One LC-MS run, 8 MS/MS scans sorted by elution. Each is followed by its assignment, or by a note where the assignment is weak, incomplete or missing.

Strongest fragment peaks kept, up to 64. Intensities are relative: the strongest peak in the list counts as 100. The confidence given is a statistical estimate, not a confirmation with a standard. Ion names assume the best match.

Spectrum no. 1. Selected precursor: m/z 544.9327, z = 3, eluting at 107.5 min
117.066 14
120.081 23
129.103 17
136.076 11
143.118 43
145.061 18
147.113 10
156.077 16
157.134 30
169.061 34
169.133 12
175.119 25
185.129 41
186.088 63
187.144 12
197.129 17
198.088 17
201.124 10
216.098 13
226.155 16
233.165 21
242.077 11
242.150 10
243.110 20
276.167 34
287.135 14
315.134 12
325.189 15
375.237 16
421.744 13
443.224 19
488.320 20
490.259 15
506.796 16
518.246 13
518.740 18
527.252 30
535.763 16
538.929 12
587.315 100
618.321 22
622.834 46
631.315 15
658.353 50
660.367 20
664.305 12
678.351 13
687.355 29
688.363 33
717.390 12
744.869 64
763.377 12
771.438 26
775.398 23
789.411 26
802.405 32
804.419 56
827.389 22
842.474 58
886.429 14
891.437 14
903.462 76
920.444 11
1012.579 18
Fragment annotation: 117.07 = a2; 145.06 = b2; 175.12 = y1; 242.08 = b3-H2O; 375.24 = y3; 488.32 = y4; 538.93 = precursor-H2O(3+); 587.32 = y10(2+); 622.83 = y11(2+); 660.37 = y6; 678.35 = y12-H2O(2+); 687.36 = y12(2+); 744.87 = y13(2+); 775.40 = y7; 886.43 = y8-H2O
Match: GSDEARLEN[+0.9840]GDISLR (fairly confident)
Theoretical neutral mass: 1631.7751 Da
Precursor mass error: +0.7 ppm
Precursor neutral mass: 1631.776 Da

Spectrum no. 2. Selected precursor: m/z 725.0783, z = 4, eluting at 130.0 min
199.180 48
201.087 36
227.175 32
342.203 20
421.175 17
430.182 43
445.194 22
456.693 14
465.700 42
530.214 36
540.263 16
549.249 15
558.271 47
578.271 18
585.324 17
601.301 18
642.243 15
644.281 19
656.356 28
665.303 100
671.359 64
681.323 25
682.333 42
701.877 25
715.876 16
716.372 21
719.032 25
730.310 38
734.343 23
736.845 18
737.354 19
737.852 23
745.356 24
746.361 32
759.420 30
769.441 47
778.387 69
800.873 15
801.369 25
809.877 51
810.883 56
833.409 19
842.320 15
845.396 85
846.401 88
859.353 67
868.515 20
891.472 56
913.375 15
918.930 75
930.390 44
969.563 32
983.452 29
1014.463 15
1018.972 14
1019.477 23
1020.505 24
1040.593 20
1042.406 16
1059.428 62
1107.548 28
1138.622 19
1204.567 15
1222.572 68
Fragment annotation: 421.18 = b8-H2O(2+); 430.18 = b8(2+); 456.69 = b9-H2O(2+); 465.70 = b9(2+); 530.21 = b10(2+); 642.24 = b6-NH3; 682.33 = y12(2+); 730.31 = b7; 737.35 = y13-H2O(2+); 737.85 = y13-NH3(2+); 746.36 = y13(2+); 810.88 = y14(2+); 842.32 = b8-NH3; 846.40 = y15(2+); 859.35 = b8; 930.39 = b9; 1042.41 = b10-NH3; 1059.43 = b10
Match: QDRDSGAEAEFAEQSSESKEH[+15.9949]AGLFR (doubtful)
Precursor neutral mass: 2896.284 Da

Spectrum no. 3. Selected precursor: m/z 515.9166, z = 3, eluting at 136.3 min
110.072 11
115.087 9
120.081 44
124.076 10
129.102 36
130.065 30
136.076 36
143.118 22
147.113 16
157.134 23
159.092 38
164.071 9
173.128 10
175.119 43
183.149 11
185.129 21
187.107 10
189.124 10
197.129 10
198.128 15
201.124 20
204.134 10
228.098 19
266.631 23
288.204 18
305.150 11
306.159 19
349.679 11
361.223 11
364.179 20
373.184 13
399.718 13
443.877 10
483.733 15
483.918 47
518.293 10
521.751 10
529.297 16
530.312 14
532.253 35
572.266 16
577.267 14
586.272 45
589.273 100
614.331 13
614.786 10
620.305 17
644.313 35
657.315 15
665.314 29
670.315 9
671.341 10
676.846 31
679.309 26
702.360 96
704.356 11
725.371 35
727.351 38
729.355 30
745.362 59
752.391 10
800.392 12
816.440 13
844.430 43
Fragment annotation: 110.07 = H immonium; 120.08 = F immonium; 129.10 = a1; 159.09 = W immonium; 189.12 = y2; 521.75 = b9(2+); 577.27 = b10-H2O(2+); 586.27 = b5; 657.32 = b6; 670.32 = b11-H2O(2+); 679.31 = b11(2+); 727.35 = b12-NH3(2+)
Match: [+57.0215]-VDKEGAFHTEWLG (doubtful); else VDKEGAFH[+57.0215]TEWLG (doubtful)
These differ only in where the modification sits.
Precursor neutral mass: 1544.728 Da

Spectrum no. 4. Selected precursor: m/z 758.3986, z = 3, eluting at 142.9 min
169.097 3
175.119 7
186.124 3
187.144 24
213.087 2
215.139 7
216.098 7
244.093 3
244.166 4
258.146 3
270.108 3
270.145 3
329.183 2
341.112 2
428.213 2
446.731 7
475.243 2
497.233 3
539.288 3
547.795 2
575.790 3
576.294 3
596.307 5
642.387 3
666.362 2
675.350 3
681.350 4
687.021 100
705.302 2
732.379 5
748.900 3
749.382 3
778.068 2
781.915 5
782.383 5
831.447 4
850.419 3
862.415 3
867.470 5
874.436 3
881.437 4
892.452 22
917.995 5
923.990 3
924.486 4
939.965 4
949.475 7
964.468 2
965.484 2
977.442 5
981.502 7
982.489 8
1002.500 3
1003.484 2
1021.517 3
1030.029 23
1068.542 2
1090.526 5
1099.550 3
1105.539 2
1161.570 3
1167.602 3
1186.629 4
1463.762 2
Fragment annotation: none
Match: not identified
Precursor neutral mass: 2272.174 Da

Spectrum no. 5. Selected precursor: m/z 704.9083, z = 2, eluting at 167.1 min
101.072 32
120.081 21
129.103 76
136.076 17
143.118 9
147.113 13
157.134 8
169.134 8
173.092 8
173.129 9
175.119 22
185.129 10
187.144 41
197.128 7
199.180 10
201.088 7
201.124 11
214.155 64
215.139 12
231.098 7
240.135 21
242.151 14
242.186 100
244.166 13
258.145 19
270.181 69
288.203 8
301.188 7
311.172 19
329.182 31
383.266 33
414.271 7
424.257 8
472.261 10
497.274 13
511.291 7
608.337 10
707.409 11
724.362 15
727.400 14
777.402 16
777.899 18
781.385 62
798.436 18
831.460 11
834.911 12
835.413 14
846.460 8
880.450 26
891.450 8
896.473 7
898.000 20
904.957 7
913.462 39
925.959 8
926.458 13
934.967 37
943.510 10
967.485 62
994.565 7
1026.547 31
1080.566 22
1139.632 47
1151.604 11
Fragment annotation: 129.10 = a1; 147.11 = y1; 242.19 = a2; 244.17 = y2; 270.18 = b2; 383.27 = b3; 727.40 = y7; 798.44 = y8; 913.46 = y9; 1026.55 = y10; 1139.63 = y11
Match: [+57.0215]-VLLIDAGPDLTPK (tentative)
Precursor neutral mass: 1407.802 Da

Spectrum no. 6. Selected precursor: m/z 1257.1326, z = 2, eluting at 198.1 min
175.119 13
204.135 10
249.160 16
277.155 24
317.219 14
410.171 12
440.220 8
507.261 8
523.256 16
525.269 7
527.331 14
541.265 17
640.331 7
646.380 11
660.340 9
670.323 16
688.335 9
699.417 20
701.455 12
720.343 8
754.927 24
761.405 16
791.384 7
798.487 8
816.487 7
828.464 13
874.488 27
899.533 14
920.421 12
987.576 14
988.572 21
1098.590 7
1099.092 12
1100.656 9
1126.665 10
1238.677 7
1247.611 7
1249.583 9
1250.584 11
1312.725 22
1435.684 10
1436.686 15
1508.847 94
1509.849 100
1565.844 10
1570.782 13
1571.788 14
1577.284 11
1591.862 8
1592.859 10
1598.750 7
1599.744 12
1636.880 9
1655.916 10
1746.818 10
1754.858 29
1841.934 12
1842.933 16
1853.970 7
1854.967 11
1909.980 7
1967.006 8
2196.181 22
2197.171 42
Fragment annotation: 204.14 = y2; 317.22 = y3; 646.38 = y6; 761.41 = y7; 874.49 = y8; 987.58 = y9; 988.57 = y9 13C; 1100.66 = y10; 1247.61 = precursor-H2O(2+); 1565.84 = y14; 1636.88 = y15; 1909.98 = y18; 1967.01 = y19
Match: ATNTGTGN[+0.9840]GTASTNYLILDSEILGK picked at isotope +1 (fairly confident)
Theoretical neutral mass: 2511.2340 Da
Precursor neutral mass: 2512.251 Da (M+1 peak)

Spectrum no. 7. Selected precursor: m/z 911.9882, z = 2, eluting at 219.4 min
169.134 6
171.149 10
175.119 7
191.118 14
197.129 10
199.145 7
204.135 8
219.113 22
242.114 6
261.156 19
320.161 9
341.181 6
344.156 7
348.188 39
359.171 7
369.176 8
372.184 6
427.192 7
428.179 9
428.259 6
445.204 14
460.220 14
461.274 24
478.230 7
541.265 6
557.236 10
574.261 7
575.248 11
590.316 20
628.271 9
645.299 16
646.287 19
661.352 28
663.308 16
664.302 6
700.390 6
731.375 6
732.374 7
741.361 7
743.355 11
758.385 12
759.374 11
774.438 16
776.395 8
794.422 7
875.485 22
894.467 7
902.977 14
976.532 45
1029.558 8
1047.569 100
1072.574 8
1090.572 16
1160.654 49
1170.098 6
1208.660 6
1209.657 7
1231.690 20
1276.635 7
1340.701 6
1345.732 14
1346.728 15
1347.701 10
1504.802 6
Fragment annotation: none
Match: unidentified
Precursor neutral mass: 1821.962 Da

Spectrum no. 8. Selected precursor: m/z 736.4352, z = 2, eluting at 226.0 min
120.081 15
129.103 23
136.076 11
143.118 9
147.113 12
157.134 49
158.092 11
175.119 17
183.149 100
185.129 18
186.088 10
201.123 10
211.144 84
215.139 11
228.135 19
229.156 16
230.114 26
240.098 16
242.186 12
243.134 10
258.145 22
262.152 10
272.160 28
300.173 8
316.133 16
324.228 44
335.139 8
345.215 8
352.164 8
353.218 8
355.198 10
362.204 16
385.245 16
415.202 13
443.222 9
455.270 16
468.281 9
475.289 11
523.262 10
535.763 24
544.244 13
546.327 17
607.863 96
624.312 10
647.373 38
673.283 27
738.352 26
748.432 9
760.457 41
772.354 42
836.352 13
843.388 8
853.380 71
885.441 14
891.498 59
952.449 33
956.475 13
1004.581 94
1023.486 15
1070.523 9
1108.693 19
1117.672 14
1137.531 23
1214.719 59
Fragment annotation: 129.10 = y1-H2O; 147.11 = y1; 228.14 = int(LGG); 258.15 = b3; 324.23 = int(IPI); 355.20 = b4; 362.20 = y4; 455.27 = int(PILM); 468.28 = b5; 475.29 = y5; 546.33 = y6; 607.86 = y12(2+); 647.37 = y7; 760.46 = y8; 891.50 = y9; 1004.58 = y10; 1117.67 = y11; 1214.72 = y12
Match: SGIPILMLTALGGTK (confident)
Theoretical neutral mass: 1470.8480 Da
Precursor mass error: +5.3 ppm
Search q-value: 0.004
Precursor neutral mass: 1470.856 Da
Cleavage: one end was not made by the enzyme

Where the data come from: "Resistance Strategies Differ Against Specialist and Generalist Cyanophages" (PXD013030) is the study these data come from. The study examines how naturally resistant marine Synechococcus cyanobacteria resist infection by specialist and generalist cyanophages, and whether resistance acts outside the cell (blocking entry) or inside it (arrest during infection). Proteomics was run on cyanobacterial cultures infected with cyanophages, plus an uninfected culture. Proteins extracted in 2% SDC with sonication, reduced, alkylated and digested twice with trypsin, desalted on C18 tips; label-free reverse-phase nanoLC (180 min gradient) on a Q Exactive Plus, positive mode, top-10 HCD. Conditions of this sample: organism: Synechococcus; treatment: cyanophage infection. The enzyme used for digestion was trypsin. Frag. method: HCD.